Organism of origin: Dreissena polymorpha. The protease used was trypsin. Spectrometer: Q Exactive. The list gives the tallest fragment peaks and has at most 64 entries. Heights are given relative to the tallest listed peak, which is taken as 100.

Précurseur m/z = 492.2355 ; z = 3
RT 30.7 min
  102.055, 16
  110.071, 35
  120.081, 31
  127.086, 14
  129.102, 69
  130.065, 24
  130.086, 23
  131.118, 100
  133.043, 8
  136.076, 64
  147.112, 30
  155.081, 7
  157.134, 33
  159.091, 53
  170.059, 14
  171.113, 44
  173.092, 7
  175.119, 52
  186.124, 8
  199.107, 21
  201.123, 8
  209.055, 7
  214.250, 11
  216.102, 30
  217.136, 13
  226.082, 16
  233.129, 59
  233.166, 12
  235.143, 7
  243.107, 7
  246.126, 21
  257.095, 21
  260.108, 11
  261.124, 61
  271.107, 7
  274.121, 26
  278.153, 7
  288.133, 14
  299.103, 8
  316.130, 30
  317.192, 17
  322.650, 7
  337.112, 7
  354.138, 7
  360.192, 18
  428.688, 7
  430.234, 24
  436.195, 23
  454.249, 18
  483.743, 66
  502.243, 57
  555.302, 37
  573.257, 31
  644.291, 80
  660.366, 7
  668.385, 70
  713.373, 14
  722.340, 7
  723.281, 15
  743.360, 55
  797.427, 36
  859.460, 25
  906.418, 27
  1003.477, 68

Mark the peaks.
y1	175.119
y3	436.195
y4	573.257
y5	644.291
y5++	322.650
y6	743.360
y7	906.418
y8	1003.477
y8++	502.243
b2	274.121
a2	246.126
int. PYV	360.192
immonium H	110.071
immonium C(cam)	133.043
immonium Y	136.076

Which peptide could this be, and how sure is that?
LC(cam)PTPYVAHC(cam)TR - very high, 99%
Likely interfering peptide: WELTHAAR, 2+, precursor 492.26. Ions: b2 316.130, y3 317.192, y4 454.249, y5 555.302, y6 668.385, y7 797.427